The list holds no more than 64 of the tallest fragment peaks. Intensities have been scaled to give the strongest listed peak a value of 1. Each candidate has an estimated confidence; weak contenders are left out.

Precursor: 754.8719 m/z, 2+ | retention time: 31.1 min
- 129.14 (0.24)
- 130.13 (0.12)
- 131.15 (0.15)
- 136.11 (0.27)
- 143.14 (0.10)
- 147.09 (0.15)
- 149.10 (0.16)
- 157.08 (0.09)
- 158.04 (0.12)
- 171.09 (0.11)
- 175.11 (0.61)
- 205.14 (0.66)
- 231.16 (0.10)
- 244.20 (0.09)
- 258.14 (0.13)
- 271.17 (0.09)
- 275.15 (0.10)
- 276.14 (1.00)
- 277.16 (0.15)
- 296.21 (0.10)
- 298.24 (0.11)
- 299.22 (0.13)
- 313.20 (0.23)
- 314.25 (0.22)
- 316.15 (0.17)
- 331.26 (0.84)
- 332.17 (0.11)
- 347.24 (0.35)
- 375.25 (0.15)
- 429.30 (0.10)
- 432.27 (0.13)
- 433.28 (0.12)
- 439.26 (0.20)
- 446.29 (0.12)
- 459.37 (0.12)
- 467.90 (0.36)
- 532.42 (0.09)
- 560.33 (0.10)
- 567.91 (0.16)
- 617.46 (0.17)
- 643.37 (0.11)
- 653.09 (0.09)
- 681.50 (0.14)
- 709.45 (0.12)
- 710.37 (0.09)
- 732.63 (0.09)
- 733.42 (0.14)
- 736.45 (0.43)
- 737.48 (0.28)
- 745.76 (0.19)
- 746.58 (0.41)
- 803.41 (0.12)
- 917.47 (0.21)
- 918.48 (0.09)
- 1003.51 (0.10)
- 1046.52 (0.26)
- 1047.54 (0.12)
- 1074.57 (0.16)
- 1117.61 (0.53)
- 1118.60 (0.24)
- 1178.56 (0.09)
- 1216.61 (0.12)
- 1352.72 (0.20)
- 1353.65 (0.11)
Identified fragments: 175.11 y1; 331.26 y2; 467.90 y7^2+; 532.42 y8^2+; 567.91 y9^2+; 617.46 y10^2+; 653.09 y11^2+; 681.50 y12^2+; 205.14 b2; 276.14 b3; 375.25 b4; 1178.56 b11; 157.08 y1-18; 158.04 y1-17; 313.20 y2-18; 643.37 y5-17; 803.41 y6-17; 917.47 y7-17; 1117.61 y9-17; 1216.61 y10-17; 258.14 b3-18; 347.24 a4; 429.30 y3-17 or b5-17; 446.29 y3 or b5; 1046.52 b10-17 or y8-17; 745.76 p-18^2+; 918.48 y7-17 M+1; 1118.60 y9-17 M+1
Proposed sequence: FGAVAENC[Carbamidomethyl]TLDRR
Confidence: almost certain
Mods: carbamidomethylation on C8 | Molecular formula: C62H101N21O21S | Monoisotopic mass: 1507.7202 Da | Precursor error: +6.0 ppm | Bonds covered: 8 of 12 | Source protein: Phosphoenolpyruvate carboxykinase (ATP), glycosomal (P13735) | Protein's organism: Trypanosoma brucei | Precursor neutral mass: 1507.729 Da

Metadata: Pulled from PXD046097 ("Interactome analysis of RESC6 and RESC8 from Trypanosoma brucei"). Organism: Trypanosoma brucei. The sample: strain: procyclic form 29-13; material: mitochondrial extract; extract: streptavidin pulldown of biotinylated proteins; genotype: RESC8-TurboID, RESC14 RNAi. The protease here was trypsin. The peptide ions were fragmented by HCD; the mass spectrometer was Orbitrap Fusion Lumos. The fragment scans are low resolution (about ±0.5 m/z).